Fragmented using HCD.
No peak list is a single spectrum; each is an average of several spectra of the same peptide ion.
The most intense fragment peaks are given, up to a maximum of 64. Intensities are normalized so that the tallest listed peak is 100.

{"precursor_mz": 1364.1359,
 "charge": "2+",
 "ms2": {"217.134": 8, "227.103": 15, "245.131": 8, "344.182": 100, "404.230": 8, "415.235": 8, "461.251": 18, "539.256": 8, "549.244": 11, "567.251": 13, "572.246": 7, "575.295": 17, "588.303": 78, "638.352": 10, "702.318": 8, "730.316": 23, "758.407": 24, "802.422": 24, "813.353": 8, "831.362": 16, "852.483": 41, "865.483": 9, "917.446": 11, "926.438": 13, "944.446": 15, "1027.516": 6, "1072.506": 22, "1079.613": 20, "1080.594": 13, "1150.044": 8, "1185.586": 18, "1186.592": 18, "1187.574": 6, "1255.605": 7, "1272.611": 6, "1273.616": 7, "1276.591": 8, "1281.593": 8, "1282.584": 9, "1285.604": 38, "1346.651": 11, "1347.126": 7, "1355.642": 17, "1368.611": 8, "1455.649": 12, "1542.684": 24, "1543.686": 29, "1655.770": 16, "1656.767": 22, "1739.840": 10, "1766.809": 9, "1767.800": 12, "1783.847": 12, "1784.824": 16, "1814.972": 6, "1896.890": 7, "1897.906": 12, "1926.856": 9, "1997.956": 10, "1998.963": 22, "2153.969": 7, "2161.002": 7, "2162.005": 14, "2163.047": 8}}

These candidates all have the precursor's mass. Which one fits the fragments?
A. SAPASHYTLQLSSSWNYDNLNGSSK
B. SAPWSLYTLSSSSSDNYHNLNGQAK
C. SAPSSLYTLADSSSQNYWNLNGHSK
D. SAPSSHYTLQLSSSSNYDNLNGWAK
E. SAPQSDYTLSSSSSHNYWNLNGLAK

It is D, SAPSSHYTLQLSSSSNYDNLNGWAK. Matched b and y fragment ions: 0 for A, 2 for B, 0 for C, 21 for D and 1 for E.

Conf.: 99%
Interpreted peaks: {"y14 isotope": 1543.69, "y14": 1542.68, "y7": 802.42, "b7": 730.32, "y15 isotope": 1656.77, "y18 isotope": 1998.96, "b10": 1072.51, "y4": 461.25, "b11 isotope": 1186.59, "b11": 1185.59, "y5": 575.30, "y16 isotope": 1784.82, "y15": 1655.77, "b8": 831.36, "b9": 944.45, "y19 isotope": 2162.01, "b6": 567.25, "b9-H2O": 926.44, "y13": 1455.65, "y16-NH3 isotope": 1767.80, "y16": 1783.85, "y17 isotope": 1897.91, "y8": 917.45, "b6-H2O": 549.24, "y18": 1997.96, "y16-NH3": 1766.81, "b24-NH3++": 1282.58, "a7": 702.32, "y12": 1368.61, "y23-NH3++": 1276.59, "a6": 539.26, "y3": 404.23, "y11": 1281.59, "b8-H2O": 813.35, "b12 isotope": 1273.62, "y17": 1896.89, "y19": 2161.00, "int PSSHY": 572.25, "b12": 1272.61}